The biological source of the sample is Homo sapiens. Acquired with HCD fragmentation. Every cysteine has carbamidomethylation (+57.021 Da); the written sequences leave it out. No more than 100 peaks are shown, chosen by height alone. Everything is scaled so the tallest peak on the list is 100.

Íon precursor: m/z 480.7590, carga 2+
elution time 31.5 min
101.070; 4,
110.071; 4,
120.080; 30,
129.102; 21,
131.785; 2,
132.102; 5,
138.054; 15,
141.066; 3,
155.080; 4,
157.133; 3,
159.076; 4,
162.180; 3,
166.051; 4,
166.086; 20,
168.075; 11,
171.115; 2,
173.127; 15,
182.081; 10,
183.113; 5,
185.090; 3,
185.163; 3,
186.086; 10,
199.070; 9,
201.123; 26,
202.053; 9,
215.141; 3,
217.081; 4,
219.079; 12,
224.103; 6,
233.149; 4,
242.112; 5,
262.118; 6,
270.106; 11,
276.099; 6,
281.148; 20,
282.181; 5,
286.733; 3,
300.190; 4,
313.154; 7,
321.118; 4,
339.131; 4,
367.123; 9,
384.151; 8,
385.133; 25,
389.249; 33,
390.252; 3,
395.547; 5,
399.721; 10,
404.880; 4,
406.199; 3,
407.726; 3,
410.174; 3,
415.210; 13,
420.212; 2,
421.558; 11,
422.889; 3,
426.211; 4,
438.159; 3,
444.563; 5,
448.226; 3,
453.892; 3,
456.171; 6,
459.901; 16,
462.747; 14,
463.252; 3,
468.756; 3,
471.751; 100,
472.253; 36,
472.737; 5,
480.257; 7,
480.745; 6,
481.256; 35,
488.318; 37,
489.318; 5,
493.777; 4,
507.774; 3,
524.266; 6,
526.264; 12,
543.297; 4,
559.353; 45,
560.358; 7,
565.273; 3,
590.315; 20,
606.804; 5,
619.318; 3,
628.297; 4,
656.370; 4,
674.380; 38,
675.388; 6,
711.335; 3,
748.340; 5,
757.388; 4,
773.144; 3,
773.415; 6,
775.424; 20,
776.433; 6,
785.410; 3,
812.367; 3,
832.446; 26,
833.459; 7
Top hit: QGTDAVRTL (prob. 99%)
Chemical formula: C39H69N13O15; Error: -0.2 ppm; Precursor neutral mass: 959.503 Da; Order taken from the database: none
Ion assignments: 101.070 a1 | 132.102 y1 | 141.066 GT-H2O internal | 159.076 GT internal | 168.075 b2-H2O | 186.086 b2 | 199.070 TD-H2O internal | 215.141 y2-H2O | 217.081 TD internal | 233.149 y2 | 270.106 b3-NH3 | 384.151 b4-H2O | 385.133 b4-NH3 | 389.249 y3 | 390.252 y3 isotope | 407.726 y8-H2O^2 | 415.210 b8^2 | 456.171 b5-NH3 | 471.751 p-H2O^2 | 472.253 p-H2O^2 isotope | 488.318 y4 | 489.318 y4 isotope | 559.353 y5 | 560.358 y5 isotope | 656.370 y6-H2O | 674.380 y6 | 675.388 y6 isotope | 711.335 b7-NH3 | 775.424 y7 | 776.433 y7 isotope | 832.446 y8